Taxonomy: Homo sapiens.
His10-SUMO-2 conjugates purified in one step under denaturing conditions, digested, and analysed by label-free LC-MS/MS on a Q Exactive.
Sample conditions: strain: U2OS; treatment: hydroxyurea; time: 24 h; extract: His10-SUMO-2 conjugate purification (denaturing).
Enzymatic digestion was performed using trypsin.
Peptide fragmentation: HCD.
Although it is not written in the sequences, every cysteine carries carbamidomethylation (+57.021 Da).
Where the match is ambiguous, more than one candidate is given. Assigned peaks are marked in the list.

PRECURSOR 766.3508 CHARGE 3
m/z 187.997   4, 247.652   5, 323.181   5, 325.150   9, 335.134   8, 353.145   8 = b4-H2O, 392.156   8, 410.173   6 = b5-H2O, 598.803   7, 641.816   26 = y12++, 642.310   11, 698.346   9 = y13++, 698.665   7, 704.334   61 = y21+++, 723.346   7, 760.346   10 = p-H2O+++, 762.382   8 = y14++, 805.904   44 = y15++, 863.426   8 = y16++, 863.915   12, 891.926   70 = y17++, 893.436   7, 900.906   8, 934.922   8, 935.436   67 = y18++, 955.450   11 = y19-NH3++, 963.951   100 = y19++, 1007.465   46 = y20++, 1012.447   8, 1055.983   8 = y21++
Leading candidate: EGPSGSGDSQLSASSRSESGRMK - 90%
Modified residues: none
Calculated mass: 2296.0350 Da
Intensity explained: 81%
Source protein: General transcription factor 3C polypeptide 1 (GTF3C1, Q12789)
Species: Homo sapiens
Precursor neutral mass: 2296.031 Da